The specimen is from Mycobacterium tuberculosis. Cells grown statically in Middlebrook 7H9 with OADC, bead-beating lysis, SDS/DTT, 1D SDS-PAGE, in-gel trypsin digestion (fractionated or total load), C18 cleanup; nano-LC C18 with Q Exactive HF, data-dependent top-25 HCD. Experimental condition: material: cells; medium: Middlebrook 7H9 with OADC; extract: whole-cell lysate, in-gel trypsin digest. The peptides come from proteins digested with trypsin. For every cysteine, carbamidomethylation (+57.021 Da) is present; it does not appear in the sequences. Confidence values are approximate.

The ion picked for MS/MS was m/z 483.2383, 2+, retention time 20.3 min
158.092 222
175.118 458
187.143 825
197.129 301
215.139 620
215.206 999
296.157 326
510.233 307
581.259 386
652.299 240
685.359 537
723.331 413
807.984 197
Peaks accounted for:
| m/z | ion |
|---|---|
| 158.092 | y1-17 |
| 175.118 | y1 |
| 215.139 | a2 |
| 296.157 | b3-18 |
| 510.233 | y4 |
| 581.259 | y5 |
| 652.299 | y6 |
| 723.331 | y7 |
Leading candidate: ELAAAYGDR (secure, 99%)
Monoisotopic mass: 964.4614 Da
Backbone bonds with an ion: 5 of 8
Protein's organism: Mycobacterium tuberculosis
Neutral mass: 964.462 Da
Order not fixed by the main ion series: E1-L2, Y6-D8